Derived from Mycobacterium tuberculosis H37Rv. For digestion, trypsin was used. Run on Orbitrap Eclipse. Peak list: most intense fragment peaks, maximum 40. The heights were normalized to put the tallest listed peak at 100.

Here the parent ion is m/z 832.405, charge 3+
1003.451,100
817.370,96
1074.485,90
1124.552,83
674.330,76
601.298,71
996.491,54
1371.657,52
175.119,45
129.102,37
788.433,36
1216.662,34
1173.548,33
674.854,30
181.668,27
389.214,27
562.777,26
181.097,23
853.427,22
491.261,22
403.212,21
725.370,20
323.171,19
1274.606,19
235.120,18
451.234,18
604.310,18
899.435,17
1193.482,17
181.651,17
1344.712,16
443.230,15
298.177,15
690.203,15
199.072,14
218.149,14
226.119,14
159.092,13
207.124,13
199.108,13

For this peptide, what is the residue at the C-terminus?
That is arginine (R).

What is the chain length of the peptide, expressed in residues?
23 residues in total.

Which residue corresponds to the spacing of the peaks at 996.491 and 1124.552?
Peak-to-peak difference 128.061; matches glutamine (Q), residue mass 128.059.

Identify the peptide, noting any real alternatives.
AAEPHPAPPQQPTVAWSEPDVDR
Confidence in the match: almost certain
Also possible: none found

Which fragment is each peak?
159.09 [imm W], 175.12 [y1], 181.10 [internal-PT-H2O], 199.11 [internal-PT], 207.12 [internal-PH-CO], 226.12 [internal-PQ], 235.12 [internal-PH], 298.18 [internal-PTV], 323.17 [internal-PPQ], 389.21 [y3], 403.21 [internal-PHPA], 451.23 [internal-PPQQ], 491.26 [internal-PAPPQ], 562.78 [b11++], 601.30 [y5], 674.33 [b7], 817.37 [y7], 996.49 [b10], 1003.45 [y8], 1074.49 [y9], 1124.55 [b11], 1173.55 [y10], 1274.61 [y11], 1371.66 [y12]

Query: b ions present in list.
b7, b10 and b11.

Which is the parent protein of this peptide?
Conserved protein (Rv0201c, O53652), residues 4 to 26.

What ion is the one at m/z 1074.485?
That's y9 at m/z 1074.485, in other words the last 9 residues (AWSEPDVDR), charge 1+.